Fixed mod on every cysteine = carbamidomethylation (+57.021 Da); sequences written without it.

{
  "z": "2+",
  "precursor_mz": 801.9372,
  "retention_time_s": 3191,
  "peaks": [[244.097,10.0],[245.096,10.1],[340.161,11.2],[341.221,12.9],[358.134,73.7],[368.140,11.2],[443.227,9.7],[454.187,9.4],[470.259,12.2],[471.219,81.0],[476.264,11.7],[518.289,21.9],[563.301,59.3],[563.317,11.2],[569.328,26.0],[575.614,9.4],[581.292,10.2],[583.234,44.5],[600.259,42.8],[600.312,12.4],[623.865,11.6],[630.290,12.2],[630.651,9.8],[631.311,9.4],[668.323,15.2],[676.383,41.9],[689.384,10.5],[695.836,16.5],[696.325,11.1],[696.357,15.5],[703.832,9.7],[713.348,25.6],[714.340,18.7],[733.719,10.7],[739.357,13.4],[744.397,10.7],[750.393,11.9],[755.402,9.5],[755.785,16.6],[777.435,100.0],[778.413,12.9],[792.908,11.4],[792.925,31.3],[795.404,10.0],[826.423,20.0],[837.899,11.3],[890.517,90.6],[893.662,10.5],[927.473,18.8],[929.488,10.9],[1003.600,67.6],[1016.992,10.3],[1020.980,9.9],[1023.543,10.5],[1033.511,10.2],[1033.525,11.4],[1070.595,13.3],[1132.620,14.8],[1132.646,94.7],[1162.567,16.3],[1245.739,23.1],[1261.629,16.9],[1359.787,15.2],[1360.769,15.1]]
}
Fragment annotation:
244.097 b2
358.134 b3
454.187 b4-NH3
470.259 internal NIEL
471.219 b4
476.264 y4
563.301 y5
583.234 b5-NH3
600.259 b5
676.383 y6
696.325 b6-NH3
713.348 b6
777.435 y7
792.925 prec-H2O²⁺
826.423 b7
890.517 y8
927.473 b8
1003.600 y9
1023.543 b9-NH3
1132.646 y10
1245.739 y11
1359.787 y12
Shortlist:
1. NENIELLTLSEVTK (99%)
Mods: none | Theoretical neutral mass: 1601.8512 Da | Error: +5.4 ppm | From protein: CoB--CoM heterodisulfide reductase iron-sulfur subunit A (NEF87_004621, A0ABY6HYB2) | Protein positions: 7-20 | Observed mass: 1601.860 Da | Order taken from the database: N1-E2, E11-K14

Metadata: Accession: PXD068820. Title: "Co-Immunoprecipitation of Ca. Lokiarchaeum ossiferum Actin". Origin (species): Candidatus Lokiarchaeum ossiferum. Proteins were proteolysed with trypsin. These spectra were measured on timsTOF HT.